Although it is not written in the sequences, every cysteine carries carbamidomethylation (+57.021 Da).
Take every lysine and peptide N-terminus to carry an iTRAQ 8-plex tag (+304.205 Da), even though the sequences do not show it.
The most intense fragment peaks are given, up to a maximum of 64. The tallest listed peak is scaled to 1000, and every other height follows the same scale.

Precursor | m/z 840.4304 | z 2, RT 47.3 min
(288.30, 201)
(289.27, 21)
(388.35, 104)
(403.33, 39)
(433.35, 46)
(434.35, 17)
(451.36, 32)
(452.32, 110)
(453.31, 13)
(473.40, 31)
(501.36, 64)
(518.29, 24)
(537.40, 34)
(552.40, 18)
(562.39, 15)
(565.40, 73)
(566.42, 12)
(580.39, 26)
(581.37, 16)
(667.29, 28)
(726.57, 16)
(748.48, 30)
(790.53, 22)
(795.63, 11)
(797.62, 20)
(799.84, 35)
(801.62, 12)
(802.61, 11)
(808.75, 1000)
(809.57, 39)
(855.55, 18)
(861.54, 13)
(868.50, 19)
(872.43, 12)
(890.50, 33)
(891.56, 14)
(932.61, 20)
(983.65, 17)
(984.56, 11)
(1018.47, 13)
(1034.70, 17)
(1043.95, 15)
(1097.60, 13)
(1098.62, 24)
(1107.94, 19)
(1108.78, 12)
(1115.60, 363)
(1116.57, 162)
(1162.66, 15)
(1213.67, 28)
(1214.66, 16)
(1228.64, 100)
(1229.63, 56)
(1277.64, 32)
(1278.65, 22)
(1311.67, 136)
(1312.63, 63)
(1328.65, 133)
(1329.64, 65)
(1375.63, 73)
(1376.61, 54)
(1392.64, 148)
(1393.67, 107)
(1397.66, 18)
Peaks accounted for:
ion	m/z
y(2) +IR	288.30
y(3) +D	403.33
y(4) +D	518.29
y(6) +TE	748.48
y(8) +AA	890.50
y(10) +PQ	1115.60
y(11) +L	1228.64
b(1) +M[Oxidation]	452.32
b(2) +L	565.40
b(4) +PQ	790.53
b(6) +AA	932.61
b(8) +TE	1162.66
b(9) +D	1277.64
b(10) +D	1392.64
y(10)-NH3	1098.62
b(10)-NH3	1375.63
a(2)	537.40
b(1) iso1	453.31
b(2) iso1	566.42
y(8) iso1	891.56
y(10) iso1	1116.57
y(11) iso1	1229.63
b(9) iso1	1278.65
b(10)-NH3 iso1	1376.61
b(10) iso1	1393.67
ID: M[Oxidation]LPQAATEDDIR
How sure: confident, 99%
PTMs: oxidation on M1; Elemental formula: C63[13C]7H118N19[15N]O25S; Theoretical neutral mass: 1678.8503 Da; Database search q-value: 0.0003

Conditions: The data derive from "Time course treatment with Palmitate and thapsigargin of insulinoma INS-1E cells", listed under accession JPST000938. The biological material was derived from Rattus rattus. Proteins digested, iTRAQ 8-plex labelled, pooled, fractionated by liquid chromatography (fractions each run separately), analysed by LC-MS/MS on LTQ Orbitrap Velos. Sample conditions: material: INS-1E insulinoma cells; strain: INS-1E. For digestion, trypsin was used. Fragment spectra were generated by CID and measured on LTQ Orbitrap Velos. Expect fragment mass errors of up to 0.5 m/z.